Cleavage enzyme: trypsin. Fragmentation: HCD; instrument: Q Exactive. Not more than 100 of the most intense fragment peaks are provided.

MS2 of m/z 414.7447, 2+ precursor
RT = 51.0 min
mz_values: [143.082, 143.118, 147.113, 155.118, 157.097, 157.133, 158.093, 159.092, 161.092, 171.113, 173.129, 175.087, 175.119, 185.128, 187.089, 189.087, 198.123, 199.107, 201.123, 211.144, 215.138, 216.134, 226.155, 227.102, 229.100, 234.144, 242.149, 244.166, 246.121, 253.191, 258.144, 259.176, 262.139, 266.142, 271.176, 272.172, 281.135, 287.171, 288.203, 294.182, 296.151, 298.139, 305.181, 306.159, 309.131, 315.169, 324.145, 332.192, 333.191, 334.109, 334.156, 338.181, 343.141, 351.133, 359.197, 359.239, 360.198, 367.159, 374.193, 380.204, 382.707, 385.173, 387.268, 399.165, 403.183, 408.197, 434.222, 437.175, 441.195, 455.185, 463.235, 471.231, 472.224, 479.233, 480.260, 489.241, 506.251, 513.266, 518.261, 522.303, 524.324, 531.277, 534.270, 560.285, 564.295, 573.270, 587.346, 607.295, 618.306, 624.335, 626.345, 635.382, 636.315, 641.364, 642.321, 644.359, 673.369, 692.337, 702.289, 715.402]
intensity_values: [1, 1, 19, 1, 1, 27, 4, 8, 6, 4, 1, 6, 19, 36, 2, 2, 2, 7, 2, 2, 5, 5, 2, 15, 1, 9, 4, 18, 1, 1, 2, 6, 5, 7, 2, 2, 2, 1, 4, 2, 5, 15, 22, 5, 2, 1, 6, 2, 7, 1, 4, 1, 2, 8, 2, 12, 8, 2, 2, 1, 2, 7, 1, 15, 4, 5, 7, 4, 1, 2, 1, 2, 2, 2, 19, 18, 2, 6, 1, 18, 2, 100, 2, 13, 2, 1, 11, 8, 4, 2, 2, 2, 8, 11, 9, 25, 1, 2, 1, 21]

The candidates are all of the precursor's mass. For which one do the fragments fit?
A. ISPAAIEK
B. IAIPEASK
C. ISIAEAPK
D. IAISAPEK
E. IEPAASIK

IAIPEASK (B).

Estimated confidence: 0.99
Annotation:
ion	m/z
y1	147.113
a2	157.133
b2	185.128
int. PE-CO	199.107
int. IP	211.144
y2-H2O	216.134
int. PE	227.102
y2	234.144
y5 2+	266.142
y3-H2O	287.171
int. PEA	298.139
y3	305.181
int. PEAS	385.173
y4	434.222
y5-H2O	513.266
y5	531.277
y6-H2O	626.345
y6	644.359
y7	715.402
Likely co-fragmented peptide: GGGHVAQIYAIR [z=3] - y1 175.119, y2 288.203, b4 309.131, y3 359.239, b5 408.197, b6 479.233, y4 522.303, b7 607.295, y5 635.382